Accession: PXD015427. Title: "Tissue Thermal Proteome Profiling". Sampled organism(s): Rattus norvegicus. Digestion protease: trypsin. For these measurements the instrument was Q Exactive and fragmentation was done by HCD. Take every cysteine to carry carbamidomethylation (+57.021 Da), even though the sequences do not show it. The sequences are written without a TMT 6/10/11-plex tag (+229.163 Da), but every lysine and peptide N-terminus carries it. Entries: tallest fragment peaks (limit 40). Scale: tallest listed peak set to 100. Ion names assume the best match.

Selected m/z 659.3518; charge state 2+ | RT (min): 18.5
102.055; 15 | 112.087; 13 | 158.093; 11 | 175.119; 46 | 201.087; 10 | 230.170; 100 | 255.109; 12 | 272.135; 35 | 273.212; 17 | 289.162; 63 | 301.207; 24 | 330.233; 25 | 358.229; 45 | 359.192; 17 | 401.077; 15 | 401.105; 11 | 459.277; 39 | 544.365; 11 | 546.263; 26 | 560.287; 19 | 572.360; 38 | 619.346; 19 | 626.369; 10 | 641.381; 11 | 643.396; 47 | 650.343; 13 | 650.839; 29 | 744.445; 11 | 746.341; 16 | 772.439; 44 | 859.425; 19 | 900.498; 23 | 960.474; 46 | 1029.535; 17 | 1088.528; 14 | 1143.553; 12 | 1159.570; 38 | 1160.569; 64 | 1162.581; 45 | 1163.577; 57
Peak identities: imm. E = 102.055, imm. R-NH3 = 112.087, y1-NH3 = 158.093, y1 = 175.119, int(AE) = 201.087, intact tag = 230.170, y2-NH3 = 272.135, y2 = 289.162, a1 = 330.233, b1 = 358.229, b2 = 459.277, a3 = 544.365, y4 = 546.263, b3 = 572.360, b4-NH3 = 626.369, b4 = 643.396, prec-H2O^2+ = 650.343, prec-NH3^2+ = 650.839, a5 = 744.445, y6 = 746.341, b5 = 772.439, y7 = 859.425, b6 = 900.498, y8 = 960.474, b7 = 1029.535
Possible sequences:
* QTIAEQENR	99%
PTMs: only the fixed ones | Chemical formula: C51[13C]4H93N16[15N]O20